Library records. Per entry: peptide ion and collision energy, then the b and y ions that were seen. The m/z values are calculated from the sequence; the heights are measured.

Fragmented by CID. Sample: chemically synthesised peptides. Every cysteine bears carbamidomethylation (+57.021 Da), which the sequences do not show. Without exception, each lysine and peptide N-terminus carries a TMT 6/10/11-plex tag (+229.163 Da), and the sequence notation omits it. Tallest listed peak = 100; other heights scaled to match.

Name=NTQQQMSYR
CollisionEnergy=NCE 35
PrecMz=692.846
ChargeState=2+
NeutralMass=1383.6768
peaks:
[278.631,2] y4^2
[338.182,2] y2
[342.660,1] y5^2
[344.213,15] b1
[406.690,1] y6^2
[425.214,4] y3
[445.261,10] b2
[521.243,2] y8^2
[556.255,15] y4
[573.319,16] b3
[684.313,100] y5
[701.378,15] b4
[812.372,17] y6
[829.437,24] b5
[940.431,14] y7
[960.477,29] b6
[1041.478,24] y8
[1047.509,22] b7
[1210.572,21] b8
//

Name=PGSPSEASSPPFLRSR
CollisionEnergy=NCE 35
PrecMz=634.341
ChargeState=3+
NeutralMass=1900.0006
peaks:
[262.151,3] y2
[339.706,1] y5^2
[384.244,3] b2
[388.232,6] y6^2
[418.252,2] y3
[436.759,38] y7^2
[471.276,22] b3
[480.275,9] y8^2
[523.791,5] y9^2
[531.336,3] y4
[559.309,36] y10^2
[568.329,2] b4
[655.361,6] b5
[678.405,3] y5
[715.873,12] y13^2
[759.389,11] y14^2
[775.457,10] y6
[784.404,36] b6
[787.900,8] y15^2
[820.436,10] b14^2
[855.441,32] b7
[863.952,21] b15^2
[872.510,100] y7
[942.473,11] b8
[959.542,2] y8
[1029.505,17] b9
[1046.574,3] y9
[1117.611,1] y10
//

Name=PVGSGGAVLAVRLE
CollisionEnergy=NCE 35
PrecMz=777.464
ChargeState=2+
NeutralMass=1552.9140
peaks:
[261.145,2] y2
[327.223,2] b1
[400.255,5] y7^2
[417.246,8] y3
[426.291,19] b2
[464.285,1] y9^2
[483.313,11] b3
[516.314,6] y4
[536.311,1] y11^2
[570.345,12] b4
[587.351,14] y5
[614.356,3] y13^2
[627.366,8] b5
[647.396,100] b12^2
[684.388,12] b6
[700.435,16] y6
[703.938,97] b13^2
[755.425,56] b7
[799.504,8] y7
[854.493,55] b8
[870.541,6] y8
[927.562,10] y9
[967.577,28] b9
[984.584,27] y10
[1038.615,20] b10
[1071.616,15] y11
[1128.637,47] y12
[1137.683,16] b11
[1227.706,11] y13
//

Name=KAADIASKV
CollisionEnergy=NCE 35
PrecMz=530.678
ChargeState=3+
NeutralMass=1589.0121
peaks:
[294.218,3] b1^2
[329.736,5] b2^2
[365.255,8] b3^2
[373.752,5] y5^2
[422.768,100] b4^2
[431.266,2] y6^2
[475.344,4] y2
[479.310,13] b5^2
[502.303,1] y8^2
[514.829,17] b6^2
[558.345,4] b7^2
[562.376,11] y3
[633.413,13] y4
[658.465,3] b2
[746.497,32] y5
[844.529,2] b4
[861.524,3] y6
[932.561,1] y7
[1003.599,2] y8
//

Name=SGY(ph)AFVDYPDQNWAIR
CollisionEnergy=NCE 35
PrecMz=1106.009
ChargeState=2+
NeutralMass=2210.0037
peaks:
[359.240,2] y3
[374.224,1] b2
[500.254,1] y8^2
[545.319,4] y4
[617.253,4] b3
[659.362,3] y5
[688.290,12] b4
[762.367,2] y12^2
[787.421,51] y6
[835.359,10] b5
[902.448,4] y7
[919.401,2] y14^2
[934.427,16] b6
[947.912,2] y15^2
[999.501,30] y8
[1049.454,97] b7
[1162.564,100] y9
[1212.518,21] b8
[1277.591,16] y10
[1309.570,2] b9
[1376.659,7] y11
[1424.597,26] b10
[1523.728,14] y12
[1552.656,1] b11
[1594.765,3] y13
[1666.699,1] b12
[1837.795,2] y14
[1852.778,1] b13
[1894.816,2] y15
//

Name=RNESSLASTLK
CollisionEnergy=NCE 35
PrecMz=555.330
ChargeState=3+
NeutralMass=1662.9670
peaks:
[245.184,1] y2^2
[250.661,2] b2^2
[295.707,2] y3^2
[315.182,15] b3^2
[358.698,4] b4^2
[376.276,76] y1
[386.271,4] b1
[402.214,22] b5^2
[431.284,2] y6^2
[458.756,65] b6^2
[489.360,69] y2
[494.275,100] b7^2
[500.314,2] b2
[518.316,4] y8^2
[537.791,51] b8^2
[588.315,56] b9^2
[590.407,32] y3
[629.357,3] b3
[644.857,27] b10^2
[677.440,62] y4
[716.389,3] b4
[748.477,28] y5
[803.421,5] b5
[861.561,6] y6
[916.505,5] b6
[948.593,2] y7
[987.542,11] b7
[1035.625,4] y8
[1074.574,3] b8
[1175.622,3] b9
//

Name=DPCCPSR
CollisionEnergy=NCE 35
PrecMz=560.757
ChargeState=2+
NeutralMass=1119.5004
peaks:
[175.119,2] y1
[345.197,81] b1
[359.204,3] y3
[442.250,1] b2
[519.234,3] y4
[602.281,4] b3
[762.311,12] b4
[776.318,100] y6
[946.396,2] b6
//

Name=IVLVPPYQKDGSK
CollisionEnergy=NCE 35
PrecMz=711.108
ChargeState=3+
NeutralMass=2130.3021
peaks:
[343.254,11] b1
[376.276,5] y1
[442.323,13] b2
[496.811,3] y5^2
[520.329,23] y3
[555.407,30] b3
[560.840,3] y6^2
[635.356,3] y4
[642.372,4] y7^2
[654.475,49] b4
[690.898,7] y8^2
[739.424,100] y9^2
[748.984,4] b9^2
[788.959,18] y10^2
[806.497,26] b10^2
[835.008,1] b11^2
[845.501,12] y11^2
[878.524,2] b12^2
[895.035,32] y12^2
[992.614,2] y5
[1120.673,1] y6
[1380.789,2] y8
[1477.842,7] y9
//